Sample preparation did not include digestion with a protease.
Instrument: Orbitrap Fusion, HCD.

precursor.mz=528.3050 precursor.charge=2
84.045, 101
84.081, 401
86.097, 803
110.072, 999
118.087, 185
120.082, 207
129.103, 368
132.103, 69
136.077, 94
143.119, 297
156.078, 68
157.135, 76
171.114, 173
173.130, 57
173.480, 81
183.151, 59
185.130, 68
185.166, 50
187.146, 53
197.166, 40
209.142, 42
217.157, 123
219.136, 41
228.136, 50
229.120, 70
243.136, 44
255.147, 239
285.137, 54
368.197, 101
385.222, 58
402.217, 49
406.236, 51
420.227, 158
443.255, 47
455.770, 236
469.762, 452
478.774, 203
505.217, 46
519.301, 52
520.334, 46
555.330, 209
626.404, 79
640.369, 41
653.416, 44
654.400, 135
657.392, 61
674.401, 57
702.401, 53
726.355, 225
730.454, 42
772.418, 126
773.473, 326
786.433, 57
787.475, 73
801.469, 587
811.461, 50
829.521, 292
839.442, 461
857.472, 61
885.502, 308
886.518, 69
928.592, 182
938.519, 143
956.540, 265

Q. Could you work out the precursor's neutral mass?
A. It comes to 1054.595 Da, via (m/z − 1.00728) × 2.

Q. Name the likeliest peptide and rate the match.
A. {"VALDRVFHV": "99%"}

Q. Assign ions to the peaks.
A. imm(L/I) (86.097); imm(H) (110.072); y1+ (118.087); imm(F) (120.082); a2+ (143.119); internal-AL-CO (157.135); b2+ (171.114); internal-AL (185.130); internal-LD (229.120); y2+ (255.147); internal-FH (285.137); internal-LDR (385.222); y3+ (402.217); y7++ (443.255); y8++ (478.774); prec-H2O++ (519.301); b5+ (555.330); a6+ (626.404); b6+ (654.400); y5+ (657.392); y6+ (772.418); a7+ (773.473); b7+ (801.469); y7+ (885.502); y8+ (956.540)

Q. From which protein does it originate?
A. Thyroid receptor-interacting protein 6 (TRIP6, Q15654), residues 294 to 302.